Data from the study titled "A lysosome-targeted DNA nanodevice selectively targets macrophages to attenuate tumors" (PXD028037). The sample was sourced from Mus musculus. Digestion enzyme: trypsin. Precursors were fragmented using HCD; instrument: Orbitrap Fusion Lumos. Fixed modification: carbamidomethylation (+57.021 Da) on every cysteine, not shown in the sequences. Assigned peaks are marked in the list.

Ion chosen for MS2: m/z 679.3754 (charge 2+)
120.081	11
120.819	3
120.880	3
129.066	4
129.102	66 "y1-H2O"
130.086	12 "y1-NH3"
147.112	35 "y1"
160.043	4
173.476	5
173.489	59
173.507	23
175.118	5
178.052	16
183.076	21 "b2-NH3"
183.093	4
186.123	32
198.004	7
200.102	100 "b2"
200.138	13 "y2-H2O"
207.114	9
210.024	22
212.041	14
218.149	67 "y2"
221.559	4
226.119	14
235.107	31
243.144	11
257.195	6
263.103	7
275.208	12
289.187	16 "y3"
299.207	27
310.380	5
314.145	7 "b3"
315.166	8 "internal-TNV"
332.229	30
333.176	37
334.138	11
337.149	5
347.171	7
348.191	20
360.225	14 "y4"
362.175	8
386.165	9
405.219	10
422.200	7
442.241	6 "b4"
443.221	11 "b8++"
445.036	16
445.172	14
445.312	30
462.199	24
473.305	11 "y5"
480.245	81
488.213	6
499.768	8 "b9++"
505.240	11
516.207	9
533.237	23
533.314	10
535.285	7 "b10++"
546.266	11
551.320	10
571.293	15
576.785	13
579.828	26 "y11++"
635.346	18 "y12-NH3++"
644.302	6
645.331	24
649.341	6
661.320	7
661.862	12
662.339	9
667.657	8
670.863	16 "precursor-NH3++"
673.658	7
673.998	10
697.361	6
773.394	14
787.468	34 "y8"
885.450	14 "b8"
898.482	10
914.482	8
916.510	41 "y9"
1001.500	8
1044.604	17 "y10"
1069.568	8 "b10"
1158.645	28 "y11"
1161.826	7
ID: AQNKETNVLAAAK (very high)
PTMs: none
Molecular formula: C57H100N18O20
Error: +0.1 ppm
Matched intensity: 40%
Bond coverage: 9 of 12
From protein: STE20-like serine/threonine-protein kinase (Slk, O54988)
Location: 51-63